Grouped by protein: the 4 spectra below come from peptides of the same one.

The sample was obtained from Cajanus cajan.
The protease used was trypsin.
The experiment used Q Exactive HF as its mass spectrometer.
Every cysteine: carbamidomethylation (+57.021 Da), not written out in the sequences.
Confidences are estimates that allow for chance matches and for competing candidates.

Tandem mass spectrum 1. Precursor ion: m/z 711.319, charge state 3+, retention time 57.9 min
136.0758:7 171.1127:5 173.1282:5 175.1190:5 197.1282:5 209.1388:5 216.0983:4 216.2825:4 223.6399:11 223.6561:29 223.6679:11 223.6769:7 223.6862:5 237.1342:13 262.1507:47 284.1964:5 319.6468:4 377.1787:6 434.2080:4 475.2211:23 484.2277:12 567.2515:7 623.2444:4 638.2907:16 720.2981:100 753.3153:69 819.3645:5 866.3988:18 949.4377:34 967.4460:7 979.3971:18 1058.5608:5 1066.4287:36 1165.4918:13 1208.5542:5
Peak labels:
ion	m/z
y(1)	175.1190
VP internal	197.1282
a(2)	209.1388
TN internal	216.0983
b(2)	237.1342
y(2)	262.1507
b(6)^2	319.6468
y(3)	377.1787
b(9)-18^2	475.2211
b(9)^2	484.2277
b(5)	567.2515
y(5)	623.2444
b(6)	638.2907
y(6)	720.2981
b(7)	753.3153
y(7)	819.3645
b(8)	866.3988
b(9)-18	949.4377
b(9)	967.4460
y(8)	979.3971
y(9)	1066.4287
y(10)	1165.4918
ID: HVDTNADITVSCVPMDDSR
Estimated confidence: 0.99

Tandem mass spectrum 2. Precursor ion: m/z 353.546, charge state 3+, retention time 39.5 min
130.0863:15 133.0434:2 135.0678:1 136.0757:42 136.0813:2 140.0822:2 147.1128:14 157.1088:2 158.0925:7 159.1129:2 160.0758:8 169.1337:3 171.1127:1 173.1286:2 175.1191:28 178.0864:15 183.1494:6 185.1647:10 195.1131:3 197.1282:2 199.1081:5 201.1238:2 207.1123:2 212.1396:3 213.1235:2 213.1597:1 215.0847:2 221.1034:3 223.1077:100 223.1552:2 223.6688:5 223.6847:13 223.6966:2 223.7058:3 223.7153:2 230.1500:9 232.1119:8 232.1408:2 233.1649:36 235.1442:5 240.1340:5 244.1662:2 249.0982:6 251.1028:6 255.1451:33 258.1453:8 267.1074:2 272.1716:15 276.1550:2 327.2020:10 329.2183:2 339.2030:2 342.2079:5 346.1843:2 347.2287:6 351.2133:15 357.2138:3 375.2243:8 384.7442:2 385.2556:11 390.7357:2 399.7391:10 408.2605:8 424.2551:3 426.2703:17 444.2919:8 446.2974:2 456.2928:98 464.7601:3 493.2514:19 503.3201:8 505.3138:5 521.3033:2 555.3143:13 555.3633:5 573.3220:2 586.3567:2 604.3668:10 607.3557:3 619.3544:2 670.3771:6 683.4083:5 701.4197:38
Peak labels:
ion	m/z
y(1)-17	130.0863
y(1)	147.1128
a(2)	233.1649
y(2)-18	258.1453
y(2)	276.1550
PTK internal	327.2020
TKV internal	329.2183
y(6)-18^2	342.2079
y(6)^2	351.2133
y(3)-18	357.2138
y(3)	375.2243
y(7)-18^2	390.7357
y(7)^2	399.7391
PPTK internal	424.2551
PTKV internal	426.2703
y(4)	503.3201
PTKVE internal	555.3143
y(5)-18	586.3567
y(5)	604.3668
y(6)-18	683.4083
y(6)	701.4197
ID: FLPPTKVEK
Estimated confidence: 0.99

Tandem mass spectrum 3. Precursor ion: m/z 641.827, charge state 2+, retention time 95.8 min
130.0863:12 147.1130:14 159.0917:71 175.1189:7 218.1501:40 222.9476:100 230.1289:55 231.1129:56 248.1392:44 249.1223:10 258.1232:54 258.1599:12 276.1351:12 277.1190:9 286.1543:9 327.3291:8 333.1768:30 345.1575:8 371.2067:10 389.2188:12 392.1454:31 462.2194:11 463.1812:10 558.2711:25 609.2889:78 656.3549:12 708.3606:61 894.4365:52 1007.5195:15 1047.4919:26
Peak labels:
ion	m/z
y(1)-17	130.0863
y(1)	147.1130
imm W	159.0917
y(2)	218.1501
a(2)	248.1392
FE-28 internal	249.1223
b(2)-18	258.1232
WV-28 internal	258.1599
b(2)	276.1351
FE internal	277.1190
WV internal	286.1543
y(3)	333.1768
b(3)-18	371.2067
b(3)	389.2188
FED internal	392.1454
y(4)	462.2194
FEDA internal	463.1812
b(4)-17	558.2711
y(5)	609.2889
b(5)-18	656.3549
y(6)	708.3606
y(7)	894.4365
y(8)	1007.5195
b(8)-18	1047.4919
ID: QFIWVFEDAK
Estimated confidence: 0.99

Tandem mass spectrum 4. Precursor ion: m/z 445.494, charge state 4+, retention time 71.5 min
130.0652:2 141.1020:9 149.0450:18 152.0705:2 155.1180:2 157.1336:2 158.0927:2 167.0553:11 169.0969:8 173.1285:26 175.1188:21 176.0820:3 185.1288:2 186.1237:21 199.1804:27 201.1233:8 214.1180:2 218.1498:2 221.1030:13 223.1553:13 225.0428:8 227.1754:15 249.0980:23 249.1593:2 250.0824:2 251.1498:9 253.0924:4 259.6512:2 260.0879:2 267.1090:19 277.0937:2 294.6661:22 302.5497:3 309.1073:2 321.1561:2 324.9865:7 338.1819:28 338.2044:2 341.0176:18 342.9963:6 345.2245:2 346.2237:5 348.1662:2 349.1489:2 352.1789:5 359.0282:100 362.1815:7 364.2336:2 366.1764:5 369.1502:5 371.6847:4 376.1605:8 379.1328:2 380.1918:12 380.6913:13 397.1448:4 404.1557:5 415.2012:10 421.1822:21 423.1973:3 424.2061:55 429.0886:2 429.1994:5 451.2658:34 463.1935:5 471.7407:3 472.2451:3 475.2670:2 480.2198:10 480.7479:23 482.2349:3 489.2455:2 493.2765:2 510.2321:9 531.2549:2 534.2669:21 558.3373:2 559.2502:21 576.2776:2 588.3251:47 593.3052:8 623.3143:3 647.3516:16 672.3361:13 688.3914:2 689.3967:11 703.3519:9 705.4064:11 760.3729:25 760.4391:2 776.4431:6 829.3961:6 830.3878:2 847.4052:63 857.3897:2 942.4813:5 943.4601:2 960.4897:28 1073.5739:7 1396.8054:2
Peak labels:
ion	m/z
y(1)-17	158.0927
LS-28 internal	173.1285
y(1)	175.1188
a(2)	186.1237
IL-28 internal	199.1804
LS internal	201.1233
b(2)	214.1180
HI-28 internal	223.1553
IL internal	227.1754
EH-18 internal	249.0980
HI internal	251.1498
DH internal	253.0924
SGD internal	260.0879
EH internal	267.1090
y(4)^2	294.6661
y(2)-17	321.1561
y(2)	338.1819
VEH-18 internal	348.1662
y(5)^2	352.1789
EHI-18 internal	362.1815
HIL internal	364.2336
VEH internal	366.1764
y(6)-18^2	371.6847
EHI internal	380.1918
y(6)^2	380.6913
SGDH internal	397.1448
y(7)-18^2	415.2012
GDHL internal	423.1973
y(7)^2	424.2061
y(3)	451.2658
b(4)-17	463.1935
y(8)-18^2	471.7407
y(8)-18^2 iso1	472.2451
b(4)	480.2198
y(8)^2	480.7479
EHIL internal	493.2765
b(5)-17	576.2776
y(4)	588.3251
b(5)	593.3052
y(5)	703.3519
y(6)	760.3729
y(7)-18	829.3961
y(7)	847.4052
y(8)-18	942.4813
y(8)-17	943.4601
y(8)	960.4897
y(9)	1073.5739
ID: NVEHILILSGDHLYR
Estimated confidence: 0.99

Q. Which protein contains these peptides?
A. Glucose-1-phosphate adenylyltransferase (KK1_019207, A0A151TC49).

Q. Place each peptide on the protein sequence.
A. QFIWVFEDAK (198-207), NVEHILILSGDHLYR (210-224), HVDTNADITVSCVPMDDSR (234-252), FLPPTKVEK (390-398).

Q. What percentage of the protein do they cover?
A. Coverage 10% (53/524 residues).